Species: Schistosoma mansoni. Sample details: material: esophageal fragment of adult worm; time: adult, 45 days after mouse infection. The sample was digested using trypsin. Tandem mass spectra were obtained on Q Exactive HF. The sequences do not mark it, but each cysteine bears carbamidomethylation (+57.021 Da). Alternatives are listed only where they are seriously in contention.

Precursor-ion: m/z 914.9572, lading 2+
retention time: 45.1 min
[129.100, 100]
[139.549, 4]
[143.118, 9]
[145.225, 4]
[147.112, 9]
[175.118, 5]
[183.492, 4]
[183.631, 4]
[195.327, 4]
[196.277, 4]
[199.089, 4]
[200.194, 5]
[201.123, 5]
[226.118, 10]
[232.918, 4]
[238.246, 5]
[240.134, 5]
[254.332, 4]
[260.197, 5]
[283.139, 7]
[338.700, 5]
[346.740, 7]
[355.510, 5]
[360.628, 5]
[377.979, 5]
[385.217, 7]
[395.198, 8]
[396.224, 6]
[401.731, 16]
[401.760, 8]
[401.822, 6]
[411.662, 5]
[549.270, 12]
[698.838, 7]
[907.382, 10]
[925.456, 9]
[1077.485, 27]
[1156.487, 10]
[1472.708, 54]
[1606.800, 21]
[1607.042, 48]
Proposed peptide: DLKPANIAVNEDCELK (90%)
Modified residues: only the fixed ones
Monoisotopic mass: 1827.9037 Da
Bond coverage: 6 of 15
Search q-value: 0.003
Fragment ions:
- 147.112: y1
- 201.123: a2
- 260.197: y2
- 283.139: int(PAN)
- 396.224: int(PANI)
- 549.270: y4
- 907.382: y7
- 1077.485: y9
- 1472.708: y13